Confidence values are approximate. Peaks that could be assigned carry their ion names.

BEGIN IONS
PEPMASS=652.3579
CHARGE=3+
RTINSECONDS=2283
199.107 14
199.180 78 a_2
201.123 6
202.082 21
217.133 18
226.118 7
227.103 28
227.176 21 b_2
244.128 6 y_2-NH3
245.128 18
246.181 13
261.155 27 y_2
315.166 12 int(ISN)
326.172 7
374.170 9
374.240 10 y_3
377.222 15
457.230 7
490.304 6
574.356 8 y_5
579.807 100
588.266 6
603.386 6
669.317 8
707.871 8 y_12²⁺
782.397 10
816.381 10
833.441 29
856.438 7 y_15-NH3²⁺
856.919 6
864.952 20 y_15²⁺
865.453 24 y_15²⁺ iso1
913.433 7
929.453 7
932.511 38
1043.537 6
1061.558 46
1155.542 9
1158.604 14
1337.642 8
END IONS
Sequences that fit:
1. LISNLLDNHDFVSIINK (good)
PTMs: none | Formula: C88H143N23O27 | Error: -0.3 ppm | Bond coverage: 5 of 16 | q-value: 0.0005 | Stretches of unproven order: S3-L5, L6-V12, S13-I14, N16-K17
Likely interfering peptide: FPEVDDLIMVK, charge 2, m/z 653.34; its peaks: b_2 245.128, y_2 246.181, b_3 374.170, y_3 377.222, y_4 490.304, b_5 588.266, y_5 603.386, b_7 816.381, y_7 833.441, y_8 932.511, y_9 1061.558, y_10 1158.604

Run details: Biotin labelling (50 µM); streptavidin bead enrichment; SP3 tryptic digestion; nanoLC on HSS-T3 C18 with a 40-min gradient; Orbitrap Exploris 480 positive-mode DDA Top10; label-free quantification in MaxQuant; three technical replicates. Sample details: organism: Plasmodium falciparum; strain: NF54; extract: streptavidin pull-down of biotinylated proteins; method: nanoLC-MS/MS Orbitrap Exploris 480 DDA positive mode. The proteins had been digested by trypsin. Spectra were acquired by HCD fragmentation.